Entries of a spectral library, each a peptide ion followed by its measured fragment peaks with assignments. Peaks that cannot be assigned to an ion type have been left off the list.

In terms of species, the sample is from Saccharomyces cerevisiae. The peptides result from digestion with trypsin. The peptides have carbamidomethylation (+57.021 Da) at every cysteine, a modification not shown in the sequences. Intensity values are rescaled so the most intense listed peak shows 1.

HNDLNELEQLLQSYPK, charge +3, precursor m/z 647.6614
	199.181 -- 0.035 = internal LL-CO
	214.155 -- 0.033 = internal QL-CO
	215.137 -- 0.057 = internal EL-CO
	226.154 -- 0.086 = y2-H2O
	227.176 -- 0.040 = internal LL
	240.096 -- 0.093 = internal EQ-H2O
	242.149 -- 0.111 = internal QL
	243.133 -- 0.063 = internal EL
	244.092 -- 0.042 = internal NE
	244.164 -- 0.517 = y2
	252.108 -- 0.081 = b2
	258.108 -- 0.083 = internal EQ
	311.171 -- 0.056 = internal LQS-H2O
	329.181 -- 0.037 = internal LQS
	353.182 -- 0.042 = internal LEQ-H2O
	353.640 -- 0.057 = b6-NH3(2+)
	355.235 -- 0.044 = internal QLL
	362.154 -- 0.140 = b6(2+)
	367.135 -- 0.120 = b3
	371.193 -- 0.072 = internal LEQ
	407.227 -- 0.147 = y3
	418.698 -- 0.044 = b7(2+)
	480.218 -- 0.168 = b4
	483.214 -- 0.044 = b8(2+)
	494.259 -- 0.215 = y4
	594.260 -- 0.332 = b5
	603.790 -- 0.051 = b10(2+)
	604.300 -- 0.062 = y5-H2O
	605.295 -- 0.112 = y5-NH3
	622.316 -- 0.222 = y5
	695.309 -- 0.066 = a6
	705.297 -- 0.067 = b6-H2O
	706.277 -- 0.099 = b6-NH3
	723.303 -- 1.000 = b6
	735.401 -- 0.444 = y6
	818.377 -- 0.037 = b7-H2O
	819.355 -- 0.050 = b7-NH3
	836.387 -- 0.365 = b7
	848.481 -- 0.272 = y7
	947.426 -- 0.035 = b8-H2O
	959.516 -- 0.119 = y8-NH3
	965.428 -- 0.240 = b8
	976.539 -- 0.224 = y8
	1076.462 -- 0.050 = b9-NH3
	1088.566 -- 0.062 = y9-NH3
	1093.483 -- 0.326 = b9
	1105.580 -- 0.202 = y9
	1206.566 -- 0.120 = b10
	1319.646 -- 0.040 = b11
Confidence: secure